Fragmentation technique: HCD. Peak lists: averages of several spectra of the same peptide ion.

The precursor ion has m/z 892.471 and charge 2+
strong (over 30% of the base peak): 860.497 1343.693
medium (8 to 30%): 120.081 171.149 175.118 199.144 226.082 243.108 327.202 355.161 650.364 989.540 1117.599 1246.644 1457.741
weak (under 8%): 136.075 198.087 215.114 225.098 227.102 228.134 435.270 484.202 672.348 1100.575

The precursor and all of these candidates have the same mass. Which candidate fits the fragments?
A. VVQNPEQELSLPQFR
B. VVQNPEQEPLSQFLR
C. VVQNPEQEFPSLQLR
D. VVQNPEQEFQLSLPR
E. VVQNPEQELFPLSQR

B, that is, VVQNPEQEPLSQFLR. Matched b and y ions: 10 for A, 12 for B, 10 for C, 10 for D and 10 for E.

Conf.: 0.99
Peak labels: y1 175.118 | y3 435.270 | y5 650.364 | y7 860.497 | y8 989.540 | y9 1117.599 | y10 1246.644 | y11 1343.693 | y11++ 672.348 | y12 1457.741 | b2 199.144 | b3 327.202 | y9-NH3 1100.575 | a2 171.149 | internal QN-CO 215.114 | internal PE 227.102 | internal VQ 228.134 | internal QN 243.108 | internal PEQ 355.161 | internal PEQE 484.202 | immonium F 120.081